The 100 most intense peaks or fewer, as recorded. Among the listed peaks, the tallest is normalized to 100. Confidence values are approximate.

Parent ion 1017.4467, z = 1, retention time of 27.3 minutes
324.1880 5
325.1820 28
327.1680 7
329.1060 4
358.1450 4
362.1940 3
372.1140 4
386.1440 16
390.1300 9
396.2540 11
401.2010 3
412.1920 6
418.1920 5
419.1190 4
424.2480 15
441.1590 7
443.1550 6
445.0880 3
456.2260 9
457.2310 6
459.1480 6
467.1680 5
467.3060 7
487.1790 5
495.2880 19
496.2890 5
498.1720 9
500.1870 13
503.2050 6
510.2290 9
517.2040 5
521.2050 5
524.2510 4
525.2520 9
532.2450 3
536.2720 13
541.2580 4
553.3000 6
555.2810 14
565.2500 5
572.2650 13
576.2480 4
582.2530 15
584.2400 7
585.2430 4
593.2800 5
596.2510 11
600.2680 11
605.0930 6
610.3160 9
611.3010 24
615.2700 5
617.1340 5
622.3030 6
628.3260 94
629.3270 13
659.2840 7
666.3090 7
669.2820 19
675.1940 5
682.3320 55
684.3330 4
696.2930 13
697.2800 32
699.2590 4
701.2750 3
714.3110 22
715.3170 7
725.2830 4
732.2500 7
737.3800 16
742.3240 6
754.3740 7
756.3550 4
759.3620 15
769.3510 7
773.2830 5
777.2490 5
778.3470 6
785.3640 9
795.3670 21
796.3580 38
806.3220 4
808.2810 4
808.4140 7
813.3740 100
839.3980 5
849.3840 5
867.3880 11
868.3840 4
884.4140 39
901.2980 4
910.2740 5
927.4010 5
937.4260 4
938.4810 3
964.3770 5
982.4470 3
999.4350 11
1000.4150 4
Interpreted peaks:
418.1920 y4
628.3260 y6 +PL
759.3620 y7 +M
390.1300 b3 +EEM
487.1790 b4 +P
600.2680 b5 +L
714.3110 b6 +N
813.3740 b7 +V
884.4140 b8 +A
610.3160 y6-H2O
611.3010 y6-NH3
742.3240 y7-NH3
582.2530 b5-H2O
696.2930 b6-H2O
697.2800 b6-NH3
795.3670 b7-H2O
796.3580 b7-NH3
867.3880 b8-NH3
572.2650 a5
999.4350 precursor-H2O
1000.4150 precursor-NH3
325.1820 int PLN
358.1450 int EMP
424.2480 int PLNV
456.2260 int MPLN
495.2880 int PLNVA
496.2890 int PLNVA M+1
629.3270 y6 M+1
715.3170 b6 M+1
868.3840 b8-NH3 M+1
Putative peptide: EEMPLNVAD
Est. probability: 99%
Modified residues: none
Mass error: -8.9 ppm
Backbone bonds with an ion: 7 of 8
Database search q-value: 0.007
Organism: Homo sapiens
Observed mass: 1016.439 Da

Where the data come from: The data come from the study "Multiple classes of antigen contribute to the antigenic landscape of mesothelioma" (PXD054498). Origin (species): Homo sapiens. Sample conditions: material: pleural effusion cells; clinical group: epithelioid malignant pleural mesothelioma; extract: HLA class I peptides (W6/32 immunoprecipitation). The peptides were not produced by a protease digestion step. Note that the instrument was Bruker Daltonics timsTOF series.